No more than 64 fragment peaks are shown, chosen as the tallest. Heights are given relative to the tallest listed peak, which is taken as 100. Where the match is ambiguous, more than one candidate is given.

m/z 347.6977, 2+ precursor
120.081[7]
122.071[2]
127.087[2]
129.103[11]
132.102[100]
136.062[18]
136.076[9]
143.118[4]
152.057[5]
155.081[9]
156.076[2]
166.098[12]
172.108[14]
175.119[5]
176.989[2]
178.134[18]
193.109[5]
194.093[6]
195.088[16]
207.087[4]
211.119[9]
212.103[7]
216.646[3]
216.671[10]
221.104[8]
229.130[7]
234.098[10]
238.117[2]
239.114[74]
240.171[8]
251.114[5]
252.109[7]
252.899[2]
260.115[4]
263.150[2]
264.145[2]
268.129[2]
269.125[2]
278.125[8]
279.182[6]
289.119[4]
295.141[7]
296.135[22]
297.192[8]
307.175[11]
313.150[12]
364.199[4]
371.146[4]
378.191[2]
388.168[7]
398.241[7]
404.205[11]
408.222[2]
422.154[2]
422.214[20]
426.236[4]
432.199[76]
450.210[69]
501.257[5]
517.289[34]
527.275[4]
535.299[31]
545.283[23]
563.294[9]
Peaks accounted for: 132.102 -> y1, 239.114 -> b2, 296.135 -> b3, 450.210 -> b5, 563.294 -> b6, 221.104 -> b2-H2O, 278.125 -> b3-H2O, 432.199 -> b5-H2O, 545.283 -> b6-H2O, 211.119 -> a2, 422.214 -> a5, 535.299 -> a6, 127.087 -> int GP-CO, 155.081 -> int GP, 212.103 -> int GPG, 313.150 -> int TGPG
Rank 1: HTGPGIL
Estimated probability: 80%
Neutral mass: 693.381 Da

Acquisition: Cleaved with trypsin. Measured on Q Exactive.